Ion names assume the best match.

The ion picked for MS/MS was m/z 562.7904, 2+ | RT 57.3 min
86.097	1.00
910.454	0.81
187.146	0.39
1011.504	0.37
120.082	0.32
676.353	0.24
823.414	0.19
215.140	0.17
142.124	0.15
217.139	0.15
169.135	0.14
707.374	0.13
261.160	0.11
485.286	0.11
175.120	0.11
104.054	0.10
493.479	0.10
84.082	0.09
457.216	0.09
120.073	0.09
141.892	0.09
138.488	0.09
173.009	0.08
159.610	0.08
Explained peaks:
m/z 175.120: y1
m/z 676.353: y5
m/z 823.414: y6
m/z 910.454: y7
m/z 1011.504: y8
m/z 215.140: b2
m/z 187.146: a2
m/z 86.097: immonium L/I
m/z 120.082: immonium F
Top hit: ITSFDWSLR (99%)
Mods: none
Elemental formula: C52H77N13O15
Monoisotopic mass: 1123.5662 Da
Precursor error: +0.0 ppm
Matched intensity: 70%
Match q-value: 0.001
Observed mass: 1123.566 Da
Residues the ladder does not order: D5-L8

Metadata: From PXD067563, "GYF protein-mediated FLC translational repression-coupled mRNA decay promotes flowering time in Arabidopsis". Source species: Arabidopsis thaliana. Recorded for this sample: material: seedlings; time: 1 week old; genotype: wild type; treatment: GFP-Trap pull-down; extract: GFP-Trap immunoprecipitate, on-bead digest. Protease for the digest: trypsin. Note that the data were acquired on Orbitrap Eclipse with HCD fragmentation.